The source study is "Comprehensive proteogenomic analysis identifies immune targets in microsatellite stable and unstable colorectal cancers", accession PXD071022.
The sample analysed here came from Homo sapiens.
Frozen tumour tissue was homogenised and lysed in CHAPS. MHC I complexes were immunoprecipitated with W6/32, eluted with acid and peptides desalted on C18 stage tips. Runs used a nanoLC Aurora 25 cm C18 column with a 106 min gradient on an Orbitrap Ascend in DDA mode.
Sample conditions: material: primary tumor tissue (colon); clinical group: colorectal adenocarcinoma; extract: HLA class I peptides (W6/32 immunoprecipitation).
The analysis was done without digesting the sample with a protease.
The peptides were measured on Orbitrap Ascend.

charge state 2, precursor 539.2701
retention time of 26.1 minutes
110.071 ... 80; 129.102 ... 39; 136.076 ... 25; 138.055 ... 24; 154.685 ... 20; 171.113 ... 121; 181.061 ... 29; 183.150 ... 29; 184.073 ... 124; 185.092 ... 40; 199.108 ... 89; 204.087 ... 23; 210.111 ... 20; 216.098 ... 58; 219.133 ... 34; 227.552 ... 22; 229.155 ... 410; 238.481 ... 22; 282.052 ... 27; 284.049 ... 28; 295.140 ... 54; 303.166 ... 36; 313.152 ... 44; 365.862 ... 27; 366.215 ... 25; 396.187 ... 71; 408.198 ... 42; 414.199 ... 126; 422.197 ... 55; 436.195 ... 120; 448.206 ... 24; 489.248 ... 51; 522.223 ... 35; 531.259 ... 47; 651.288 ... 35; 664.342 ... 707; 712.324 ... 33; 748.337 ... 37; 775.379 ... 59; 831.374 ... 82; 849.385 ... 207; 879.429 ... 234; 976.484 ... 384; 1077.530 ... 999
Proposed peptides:
- TPSQPNSHPI: 99%
Chemical formula: C46H72N14O16; Theoretical neutral mass: 1076.5251 Da; Precursor error: +0.5 ppm; Explained intensity: 82%; Bonds covered: 5 of 9; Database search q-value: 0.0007; From protein: Fibronectin (FN1, P02751); Position in protein: 619-628; Neutral mass: 1076.526 Da; Residues whose order the peaks leave open: S3-Q4, P5-S7, P9-I10
Explained peaks:
110.071: imm(H)
171.113: a(2)
185.092: internal PS
199.108: b(2)
216.098: internal SQ
229.155: y(2)
295.140: internal PSQ-H2O
313.152: internal PSQ
366.215: y(3)
396.187: b(4)-H2O
414.199: b(4)
436.195: internal PNSH
664.342: y(6)
712.324: b(7)
775.379: y(7)-NH3
831.374: b(8)-H2O
849.385: b(8)
879.429: y(8)
976.484: y(9)
1077.530: precursor